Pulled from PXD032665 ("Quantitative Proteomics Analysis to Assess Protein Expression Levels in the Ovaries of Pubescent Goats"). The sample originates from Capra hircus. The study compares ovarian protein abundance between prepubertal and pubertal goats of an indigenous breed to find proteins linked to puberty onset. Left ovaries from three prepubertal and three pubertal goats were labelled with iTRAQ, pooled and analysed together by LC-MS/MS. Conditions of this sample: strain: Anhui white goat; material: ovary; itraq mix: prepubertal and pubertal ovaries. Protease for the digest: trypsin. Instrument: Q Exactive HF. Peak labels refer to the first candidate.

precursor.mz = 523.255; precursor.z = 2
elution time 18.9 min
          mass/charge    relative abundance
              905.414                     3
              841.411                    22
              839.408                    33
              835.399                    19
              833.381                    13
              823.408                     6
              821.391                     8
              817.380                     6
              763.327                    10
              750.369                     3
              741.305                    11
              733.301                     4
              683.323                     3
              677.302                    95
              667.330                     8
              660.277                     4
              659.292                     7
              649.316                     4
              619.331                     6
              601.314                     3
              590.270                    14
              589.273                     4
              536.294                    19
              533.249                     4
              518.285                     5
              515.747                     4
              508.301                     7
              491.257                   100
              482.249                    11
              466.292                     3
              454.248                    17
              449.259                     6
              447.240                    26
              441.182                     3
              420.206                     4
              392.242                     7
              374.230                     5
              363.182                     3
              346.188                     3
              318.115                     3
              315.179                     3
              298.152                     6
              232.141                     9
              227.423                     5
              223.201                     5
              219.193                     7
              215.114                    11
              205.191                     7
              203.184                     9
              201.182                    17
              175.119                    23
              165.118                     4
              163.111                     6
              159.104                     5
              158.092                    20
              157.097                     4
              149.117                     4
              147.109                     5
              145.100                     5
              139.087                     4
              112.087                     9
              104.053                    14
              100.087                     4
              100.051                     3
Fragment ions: 175.119 = y1 | 232.141 = y2 | 363.182 = y3 | 392.242 = b1 | 449.259 = b2 | 536.294 = b3 | 683.323 = b4 | 158.092 = y1-NH3 | 215.114 = y2-NH3 | 533.249 = y5-CH4SO | 590.270 = y6-CH4SO | 518.285 = b3-H2O | 619.331 = b4-CH4SO | 750.369 = b5-CH4SO | 508.301 = a3 | 491.257 = precursor-CH4SO++ | 104.053 = immonium M | 112.087 = immonium R-NH3
Peptide call: (itraq8)-SGSM(ox)MGR - 60% / (itraq8)-SGSMM(ox)GR - 35%
Same sequence; the site is what is uncertain.